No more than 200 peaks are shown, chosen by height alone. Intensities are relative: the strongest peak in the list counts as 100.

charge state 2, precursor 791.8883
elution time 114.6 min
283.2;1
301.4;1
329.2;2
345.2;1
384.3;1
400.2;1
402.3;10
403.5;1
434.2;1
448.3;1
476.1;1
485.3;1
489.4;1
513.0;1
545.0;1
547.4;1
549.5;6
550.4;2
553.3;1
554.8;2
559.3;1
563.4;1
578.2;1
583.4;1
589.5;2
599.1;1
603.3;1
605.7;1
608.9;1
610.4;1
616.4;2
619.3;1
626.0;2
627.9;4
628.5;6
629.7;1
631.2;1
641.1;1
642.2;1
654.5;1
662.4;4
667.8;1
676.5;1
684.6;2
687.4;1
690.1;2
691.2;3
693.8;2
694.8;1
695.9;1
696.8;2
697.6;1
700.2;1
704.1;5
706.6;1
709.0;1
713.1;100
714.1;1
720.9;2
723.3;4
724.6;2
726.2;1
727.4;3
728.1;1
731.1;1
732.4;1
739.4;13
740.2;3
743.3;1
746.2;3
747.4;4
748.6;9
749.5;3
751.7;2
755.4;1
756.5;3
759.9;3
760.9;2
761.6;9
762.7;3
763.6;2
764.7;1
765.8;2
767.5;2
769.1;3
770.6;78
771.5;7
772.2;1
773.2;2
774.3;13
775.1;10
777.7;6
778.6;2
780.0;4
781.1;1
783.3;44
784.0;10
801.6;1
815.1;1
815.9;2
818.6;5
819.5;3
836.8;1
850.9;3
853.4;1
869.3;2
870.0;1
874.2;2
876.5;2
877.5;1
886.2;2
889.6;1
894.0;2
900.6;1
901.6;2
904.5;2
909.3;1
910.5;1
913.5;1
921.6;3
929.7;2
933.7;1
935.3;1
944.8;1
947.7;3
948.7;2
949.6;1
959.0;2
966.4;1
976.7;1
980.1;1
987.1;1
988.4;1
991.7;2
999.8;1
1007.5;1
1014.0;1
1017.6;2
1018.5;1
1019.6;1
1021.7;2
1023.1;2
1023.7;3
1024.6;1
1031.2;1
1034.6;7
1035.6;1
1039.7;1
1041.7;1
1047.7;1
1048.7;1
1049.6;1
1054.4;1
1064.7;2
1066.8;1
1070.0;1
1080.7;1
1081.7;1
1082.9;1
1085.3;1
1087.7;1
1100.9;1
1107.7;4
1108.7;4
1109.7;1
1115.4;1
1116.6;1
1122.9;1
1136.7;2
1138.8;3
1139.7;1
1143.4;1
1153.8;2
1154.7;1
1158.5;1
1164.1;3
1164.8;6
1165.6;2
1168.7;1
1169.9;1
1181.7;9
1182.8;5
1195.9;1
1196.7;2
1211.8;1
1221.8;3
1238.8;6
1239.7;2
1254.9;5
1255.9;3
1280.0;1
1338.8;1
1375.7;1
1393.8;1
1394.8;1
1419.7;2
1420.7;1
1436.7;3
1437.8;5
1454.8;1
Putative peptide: [+43.0058]-DGLFC[+57.0215]ERIFGPTK
Confidence in the match: 80%
Could also be: n/a
Measured neutral mass: 1581.762 Da
Peaks accounted for: 402.3 = y(4); 549.5 = y(5); 662.4 = y(6); 818.6 = y(7); 947.7 = y(8); 1107.7 = y(9); 1254.9 = y(10); 684.6 = y(11)++; 713.1 = y(12)++; 921.6 = b(7); 1034.6 = b(8); 1181.7 = b(9); 1238.8 = b(10); 1436.7 = b(12); 747.4 = b(6)-H2O; 1017.6 = b(8)-NH3; 783.3 = parent-H2O++; 403.5 = y(4) isotope; 550.4 = y(5) isotope; 819.5 = y(7) isotope; 948.7 = y(8) isotope; 1018.5 = b(8)-NH3 isotope; 1035.6 = b(8) isotope; 1108.7 = y(9) isotope; 1182.8 = b(9) isotope; 1239.7 = b(10) isotope; 1255.9 = y(10) isotope

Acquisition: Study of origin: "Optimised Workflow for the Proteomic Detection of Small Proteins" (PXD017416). The sample originates from Bacillus subtilis subsp. subtilis str. 168. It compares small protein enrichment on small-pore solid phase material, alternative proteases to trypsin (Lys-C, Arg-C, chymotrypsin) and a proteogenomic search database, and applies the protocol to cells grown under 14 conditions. Recorded for this sample: strain: 168 trp+; material: cells; extract: Lys-C digest; method: LTQ Orbitrap Elite, CID. The sample was digested using trypsin. Spectra were acquired by CID fragmentation. Fragment masses are of low resolution, good to about 0.5 m/z.